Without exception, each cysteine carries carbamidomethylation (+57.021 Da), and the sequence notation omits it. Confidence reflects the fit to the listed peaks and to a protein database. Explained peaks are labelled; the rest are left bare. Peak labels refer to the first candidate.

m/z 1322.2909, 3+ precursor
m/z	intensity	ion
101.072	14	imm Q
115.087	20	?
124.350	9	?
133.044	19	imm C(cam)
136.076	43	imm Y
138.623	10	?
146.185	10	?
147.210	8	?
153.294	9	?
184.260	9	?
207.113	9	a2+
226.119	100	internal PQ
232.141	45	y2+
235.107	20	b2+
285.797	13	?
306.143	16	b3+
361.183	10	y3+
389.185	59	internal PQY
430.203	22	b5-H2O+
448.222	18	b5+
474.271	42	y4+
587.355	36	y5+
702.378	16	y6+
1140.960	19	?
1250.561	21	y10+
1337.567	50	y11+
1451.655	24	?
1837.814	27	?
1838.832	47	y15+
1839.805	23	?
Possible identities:
* SFAAALNTQDTDTCLQYILPQYISEQCMDILEGR (strong)
Mods: only the fixed ones | Formula: C170H266N44O59S3 | Precursor error: +4.5 ppm | From protein: Uncharacterized protein (HMPREF9195_01624, A0AA87NLG9) | Position in protein: 189-222 | Neutral mass: 3963.851 Da

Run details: Proteolytic enzyme: trypsin. Note that the instrument was Q Exactive.